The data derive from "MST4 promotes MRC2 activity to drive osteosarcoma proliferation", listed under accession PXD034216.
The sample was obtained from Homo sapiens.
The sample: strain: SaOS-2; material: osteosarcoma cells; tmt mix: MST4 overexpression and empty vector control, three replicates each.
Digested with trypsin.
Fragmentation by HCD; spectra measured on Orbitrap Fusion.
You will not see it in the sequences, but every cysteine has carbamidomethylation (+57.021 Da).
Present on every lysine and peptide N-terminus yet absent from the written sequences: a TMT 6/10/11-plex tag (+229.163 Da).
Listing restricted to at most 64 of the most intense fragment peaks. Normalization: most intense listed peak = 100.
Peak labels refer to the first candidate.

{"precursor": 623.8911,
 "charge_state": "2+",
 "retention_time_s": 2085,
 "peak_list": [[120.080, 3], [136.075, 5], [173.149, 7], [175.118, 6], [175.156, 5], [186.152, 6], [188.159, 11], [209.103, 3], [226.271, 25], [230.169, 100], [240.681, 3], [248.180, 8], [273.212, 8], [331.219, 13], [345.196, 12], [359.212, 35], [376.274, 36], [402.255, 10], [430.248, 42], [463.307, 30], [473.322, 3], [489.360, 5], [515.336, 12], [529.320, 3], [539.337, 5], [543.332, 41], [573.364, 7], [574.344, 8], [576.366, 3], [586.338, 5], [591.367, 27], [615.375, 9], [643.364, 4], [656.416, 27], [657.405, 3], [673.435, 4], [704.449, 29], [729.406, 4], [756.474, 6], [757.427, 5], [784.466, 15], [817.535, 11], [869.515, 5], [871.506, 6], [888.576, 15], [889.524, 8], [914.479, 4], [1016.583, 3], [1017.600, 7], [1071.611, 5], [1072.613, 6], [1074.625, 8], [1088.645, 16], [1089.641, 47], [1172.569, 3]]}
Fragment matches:
230.169,tag ion
331.219,a1
359.212,b1
376.274,y1
402.255,a2
430.248,b2
463.307,y2
515.336,a3
543.332,b3
574.344,y3-NH3
591.367,y3
615.375,precursor-NH3++
656.416,b4
704.449,y4
784.466,b5
817.535,y5
871.506,b6
888.576,y6
Candidates: {"EAILQSK": 0.99}
Molecular formula: C50[13C]8H101N11[15N]2O16
Calculated mass: 1245.7698 Da
Order not fixed by the main ion series: none